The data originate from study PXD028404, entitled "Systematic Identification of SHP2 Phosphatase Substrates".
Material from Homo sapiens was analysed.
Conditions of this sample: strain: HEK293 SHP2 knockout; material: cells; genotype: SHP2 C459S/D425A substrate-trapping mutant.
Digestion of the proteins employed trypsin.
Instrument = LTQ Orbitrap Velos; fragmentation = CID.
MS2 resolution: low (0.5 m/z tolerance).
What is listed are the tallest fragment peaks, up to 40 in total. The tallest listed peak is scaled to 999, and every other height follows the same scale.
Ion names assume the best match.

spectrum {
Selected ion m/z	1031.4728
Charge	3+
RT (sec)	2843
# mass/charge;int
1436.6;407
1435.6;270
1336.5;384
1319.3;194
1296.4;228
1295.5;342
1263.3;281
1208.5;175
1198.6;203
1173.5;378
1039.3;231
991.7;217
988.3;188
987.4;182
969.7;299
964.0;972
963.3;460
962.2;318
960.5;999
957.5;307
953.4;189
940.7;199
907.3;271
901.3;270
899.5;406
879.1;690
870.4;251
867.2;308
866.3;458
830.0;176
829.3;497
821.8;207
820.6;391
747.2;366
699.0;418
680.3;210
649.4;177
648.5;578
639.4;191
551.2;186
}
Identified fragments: y4 = 551.2 | y5 = 680.3 | y7 = 866.3 | y8 = 953.4 | y12 = 1295.5 | y12^2+ = 648.5 | y13^2+ = 699.0 | y15^2+ = 829.3 | y16^2+ = 879.1 | y17^2+ = 960.5 | b12 = 1173.5 | b13 = 1336.5 | b14 = 1435.6 | b17^2+ = 899.5 | b19^2+ = 991.7 | y7 isotope = 867.2 | y12 isotope = 1296.4
Proposed peptides:
- VSPSSTEADGELYVFNTPSGTSSVETQM[+15.9949]R | 90%
Formula: C129H202N34O52S | Calculated mass: 3091.3928 Da | Precursor error: +1.2 ppm | Matched intensity: 50% | Protein: GRB2-associated-binding protein 1 (GAB1, Q13480) | Residues: 273-301 | Species: Homo sapiens | Observed mass: 3091.397 Da | Stretches of unproven order: V1-L12, F15-N16, P18-S19, G20-T21, S23-V24, T26-R29